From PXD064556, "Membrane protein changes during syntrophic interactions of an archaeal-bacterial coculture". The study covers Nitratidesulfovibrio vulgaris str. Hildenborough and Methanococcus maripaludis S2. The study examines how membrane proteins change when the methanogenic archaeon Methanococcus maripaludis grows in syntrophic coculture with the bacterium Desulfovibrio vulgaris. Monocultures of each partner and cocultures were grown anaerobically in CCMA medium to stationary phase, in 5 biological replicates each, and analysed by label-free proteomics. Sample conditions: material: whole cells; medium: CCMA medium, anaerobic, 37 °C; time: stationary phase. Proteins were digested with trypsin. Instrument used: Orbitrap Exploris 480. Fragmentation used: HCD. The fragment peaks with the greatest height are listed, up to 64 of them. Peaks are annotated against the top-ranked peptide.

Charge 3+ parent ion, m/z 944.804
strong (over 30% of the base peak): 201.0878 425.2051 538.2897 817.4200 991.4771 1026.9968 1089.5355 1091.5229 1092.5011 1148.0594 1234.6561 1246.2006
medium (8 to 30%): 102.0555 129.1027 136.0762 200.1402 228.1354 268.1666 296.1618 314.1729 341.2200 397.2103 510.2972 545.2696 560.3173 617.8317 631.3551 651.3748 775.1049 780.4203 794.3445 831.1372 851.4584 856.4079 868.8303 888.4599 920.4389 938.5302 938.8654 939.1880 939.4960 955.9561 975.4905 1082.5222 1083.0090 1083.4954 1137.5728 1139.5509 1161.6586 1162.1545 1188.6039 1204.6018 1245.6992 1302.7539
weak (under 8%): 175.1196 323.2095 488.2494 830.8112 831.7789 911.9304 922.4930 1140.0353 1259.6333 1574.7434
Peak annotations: y1 +R 175.1196; y5 560.3173; y6 +A 631.3551; y8 +GE 817.4200; y9 +A 888.4599; y10 +S 975.4905; y10^2 488.2494; y11 +N 1089.5355; y11^2 545.2696; y12 +V 1188.6039; y13 +A 1259.6333; y16 +ADE 1574.7434; y17^2 +H 856.4079; y18^2 +Q 920.4389; y19^2 +A 955.9561; y20^2 +A 991.4771; y21^2 +A 1026.9968; y22^2 +E 1091.5229; y23^2 +L 1148.0594; y24^2 +L 1204.6018; b3 +[Gln->pyro-Glu]-QLA 296.1618; b4 +E 425.2051; b5 +L 538.2897; b6 +L 651.3748; b7 +E 780.4203; b8 +A 851.4584; b9 +A 922.4930; y18-NH3^2 911.9304; y22-NH3^2 1083.0090; y23-NH3^2 1139.5509; a3 268.1666; a4 397.2103; a5 510.2972; internal-KA 200.1402; internal-AE 201.0878; internal-LAE 314.1729; E immonium 102.0555
Proposed sequence: [Gln->pyro-Glu]-QLAELLEAAAQHADEAVNSAGEAGEKAR [confident]
PTMs: cyclisation to pyroglutamate on the N-terminus
Chemical formula: C118H190N36O45
Calculated monoisotopic mass: 2831.3686 Da
Bonds covered: 19 of 27
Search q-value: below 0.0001
Precursor neutral mass: 2831.390 Da
Order taken from the database: Q1-A3, A13-E15, G21-E22, G24-A27